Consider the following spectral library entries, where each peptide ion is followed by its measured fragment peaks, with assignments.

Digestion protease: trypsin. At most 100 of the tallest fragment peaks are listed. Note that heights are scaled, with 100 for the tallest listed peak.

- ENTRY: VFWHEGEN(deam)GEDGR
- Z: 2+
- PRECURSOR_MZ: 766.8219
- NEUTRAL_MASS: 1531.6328
110.071 <54> imm. H / 120.081 <19> imm. F / 130.067 <2> / 132.081 <2> / 138.065 <1> / 159.091 <70> imm. W
164.117 <3> / 166.061 <3> / 170.061 <1> / 175.107 <7> / 187.084 <2> / 195.088 <1>
215.114 <3> y2-NH3 / 219.149 <25> a2 / 224.118 <4> / 232.140 <60> y2 / 239.114 <5> internal HE-CO / 247.144 <12> b2
249.097 <4> internal HE-H2O / 267.109 <15> internal HE / 279.125 <2> / 296.151 <9> internal WH-CO / 307.119 <6> / 324.146 <26> internal WH
330.142 <2> y3-NH3 / 334.156 <3> internal FW / 339.182 <3> / 347.168 <9> y3 / 433.224 <4> b3 / 453.187 <12> internal WHE
471.215 <7> internal FWH / 533.232 <40> y5 / 542.289 <13> a4 / 550.715 <100> y10++ / 570.284 <12> b4 / 635.243 <30> y11-NH3++
643.756 <43> y11++ / 648.259 <13> y6 / 699.326 <12> b5 / 717.291 <20> y12++ / 816.310 <2> y8-H2O / 834.324 <64> y8
945.355 <11> y9-H2O / 963.366 <61> y9 / 1082.408 <3> y10-H2O / 1100.425 <35> y10
Confidence: very strong, 99%